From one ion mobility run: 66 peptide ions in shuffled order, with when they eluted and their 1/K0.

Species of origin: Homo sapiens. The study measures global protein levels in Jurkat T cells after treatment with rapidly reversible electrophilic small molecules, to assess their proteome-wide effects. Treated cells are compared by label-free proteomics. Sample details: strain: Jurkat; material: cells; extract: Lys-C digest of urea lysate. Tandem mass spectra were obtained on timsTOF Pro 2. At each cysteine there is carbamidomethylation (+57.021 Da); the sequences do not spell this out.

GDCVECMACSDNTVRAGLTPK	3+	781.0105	27.6	0.968
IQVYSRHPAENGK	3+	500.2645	15.6	0.805
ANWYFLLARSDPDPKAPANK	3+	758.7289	36.4	0.933
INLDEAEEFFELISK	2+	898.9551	54.7	1.061
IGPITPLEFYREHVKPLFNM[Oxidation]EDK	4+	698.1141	42.4	0.887
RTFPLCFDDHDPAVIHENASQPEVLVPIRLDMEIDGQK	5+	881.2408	41.6	1.101
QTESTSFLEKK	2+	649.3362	21.1	0.935
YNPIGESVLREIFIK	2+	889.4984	44.5	1.121
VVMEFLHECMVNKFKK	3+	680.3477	32.2	0.884
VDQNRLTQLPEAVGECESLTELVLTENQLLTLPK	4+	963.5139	51.9	1.128
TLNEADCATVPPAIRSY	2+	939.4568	32.4	1.082
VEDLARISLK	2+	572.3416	28.3	0.892
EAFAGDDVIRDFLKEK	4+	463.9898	40.0	0.746
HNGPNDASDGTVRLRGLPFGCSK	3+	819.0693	28.3	0.941
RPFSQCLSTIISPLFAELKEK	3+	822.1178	45.6	1.063
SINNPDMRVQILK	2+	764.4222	29.3	1.023
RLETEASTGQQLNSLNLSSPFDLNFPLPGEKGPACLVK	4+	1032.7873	44.9	1.070
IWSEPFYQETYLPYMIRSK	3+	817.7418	43.5	1.031
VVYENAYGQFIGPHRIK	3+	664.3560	29.7	0.874
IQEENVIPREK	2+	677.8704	22.0	0.959
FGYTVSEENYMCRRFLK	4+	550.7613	32.2	0.781
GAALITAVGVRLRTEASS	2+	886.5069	35.0	1.167
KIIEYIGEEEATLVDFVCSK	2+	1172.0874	46.0	1.254
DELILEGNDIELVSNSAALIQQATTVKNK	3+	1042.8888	48.4	1.200
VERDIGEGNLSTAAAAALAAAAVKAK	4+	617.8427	38.5	0.927
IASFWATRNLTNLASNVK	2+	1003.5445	38.6	1.237
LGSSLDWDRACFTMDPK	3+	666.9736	35.8	0.859
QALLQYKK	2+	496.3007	20.6	0.832
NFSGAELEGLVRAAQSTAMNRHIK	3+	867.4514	39.3	1.085
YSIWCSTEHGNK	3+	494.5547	25.2	0.754
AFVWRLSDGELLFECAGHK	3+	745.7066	40.9	0.982
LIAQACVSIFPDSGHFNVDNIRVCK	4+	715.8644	38.3	0.933
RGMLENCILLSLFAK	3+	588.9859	47.1	0.829
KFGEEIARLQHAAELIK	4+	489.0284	34.7	0.816
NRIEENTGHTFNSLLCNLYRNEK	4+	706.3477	34.5	0.941
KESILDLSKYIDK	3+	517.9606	35.4	0.809
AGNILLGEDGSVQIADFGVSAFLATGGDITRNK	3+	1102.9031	51.3	1.242
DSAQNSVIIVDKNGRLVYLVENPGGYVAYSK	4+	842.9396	37.2	1.021
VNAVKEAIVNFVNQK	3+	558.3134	36.1	0.825
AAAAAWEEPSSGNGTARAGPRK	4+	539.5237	19.4	0.801
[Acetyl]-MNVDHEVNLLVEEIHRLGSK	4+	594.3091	49.1	0.783
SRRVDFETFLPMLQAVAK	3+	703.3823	44.6	0.849
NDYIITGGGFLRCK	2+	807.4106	33.4	1.080
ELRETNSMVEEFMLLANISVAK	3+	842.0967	52.1	1.022
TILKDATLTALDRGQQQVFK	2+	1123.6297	33.9	1.255
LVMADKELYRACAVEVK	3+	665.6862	28.6	0.918
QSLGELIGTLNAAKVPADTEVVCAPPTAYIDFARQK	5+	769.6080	45.0	0.989
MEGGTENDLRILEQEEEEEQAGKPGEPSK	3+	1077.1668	31.3	1.156
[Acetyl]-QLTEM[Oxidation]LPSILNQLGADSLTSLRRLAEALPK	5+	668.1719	52.7	0.918
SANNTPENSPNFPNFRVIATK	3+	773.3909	33.7	0.890
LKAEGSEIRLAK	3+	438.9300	20.2	0.760
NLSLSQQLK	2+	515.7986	27.2	0.840
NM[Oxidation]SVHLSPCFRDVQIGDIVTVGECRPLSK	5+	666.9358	36.6	0.939
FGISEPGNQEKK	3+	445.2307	21.1	0.718
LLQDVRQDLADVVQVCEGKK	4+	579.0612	37.6	0.819
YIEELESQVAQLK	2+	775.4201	36.2	1.040
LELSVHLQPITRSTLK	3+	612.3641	32.7	0.812
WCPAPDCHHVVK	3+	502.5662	19.8	0.801
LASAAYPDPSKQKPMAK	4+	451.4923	20.8	0.775
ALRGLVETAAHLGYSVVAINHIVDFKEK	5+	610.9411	43.8	0.847
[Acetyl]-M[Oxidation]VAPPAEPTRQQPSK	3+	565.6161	21.3	0.835
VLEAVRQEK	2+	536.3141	17.2	0.839
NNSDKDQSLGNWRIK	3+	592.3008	24.9	0.866
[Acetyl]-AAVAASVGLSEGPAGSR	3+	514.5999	26.5	0.756
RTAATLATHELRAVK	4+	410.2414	20.1	0.709
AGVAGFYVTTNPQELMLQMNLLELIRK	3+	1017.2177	53.8	1.147